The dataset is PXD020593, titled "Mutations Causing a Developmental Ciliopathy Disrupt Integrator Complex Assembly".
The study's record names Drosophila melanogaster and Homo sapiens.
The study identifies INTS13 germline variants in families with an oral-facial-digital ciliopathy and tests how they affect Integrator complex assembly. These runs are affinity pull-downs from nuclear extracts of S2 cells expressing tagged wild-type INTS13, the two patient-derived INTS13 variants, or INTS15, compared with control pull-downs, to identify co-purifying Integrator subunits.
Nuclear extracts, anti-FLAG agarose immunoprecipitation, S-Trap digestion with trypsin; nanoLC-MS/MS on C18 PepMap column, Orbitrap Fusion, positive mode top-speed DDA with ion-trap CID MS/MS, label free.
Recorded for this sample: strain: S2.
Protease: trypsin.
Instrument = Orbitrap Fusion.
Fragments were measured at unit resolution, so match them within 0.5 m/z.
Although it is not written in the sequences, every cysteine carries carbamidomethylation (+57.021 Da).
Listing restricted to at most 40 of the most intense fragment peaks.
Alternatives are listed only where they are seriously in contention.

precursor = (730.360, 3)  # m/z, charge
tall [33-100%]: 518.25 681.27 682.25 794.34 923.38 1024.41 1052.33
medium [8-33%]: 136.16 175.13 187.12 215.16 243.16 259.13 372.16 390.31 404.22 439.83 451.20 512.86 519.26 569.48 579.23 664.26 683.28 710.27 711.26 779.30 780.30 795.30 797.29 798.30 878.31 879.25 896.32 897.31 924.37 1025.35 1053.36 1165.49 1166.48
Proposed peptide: DVVHQMSVQLEELYNGATR (0.99)
Modified residues: none; Molecular formula: C93H149N27O32S; Calculated mass: 2188.0583 Da; Intensity explained: 90%; Bond coverage: 14 of 18; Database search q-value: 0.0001; From protein: DnaJ-like-2, isoform A (Droj2, Q9VFV9)
Fragment annotation: 681.27 (y6), 518.25 (y5), 1024.41 (b9), 923.38 (y8), 794.34 (y7), 682.25 (y6 13C), 1052.33 (y9), 878.31 (b8-H2O), 924.37 (y8 13C), 1025.35 (b9 13C), 404.22 (y4), 797.29 (b7), 779.30 (b7-H2O), 710.27 (b6), 1053.36 (y9 13C), 795.30 (y7 13C), 512.86 (b9^2+), 569.48 (b10^2+), 579.23 (b5), 896.32 (b8), 215.16 (b2), 1165.49 (y10), 879.25 (b8-H2O 13C), 519.26 (y5 13C), 136.16 (Y immonium), 798.30 (b7 13C), 187.12 (a2), 711.26 (b6 13C), 451.20 (b4), 175.13 (y1), 664.26 (y6-NH3), 1166.48 (y10 13C), 897.31 (b8 13C)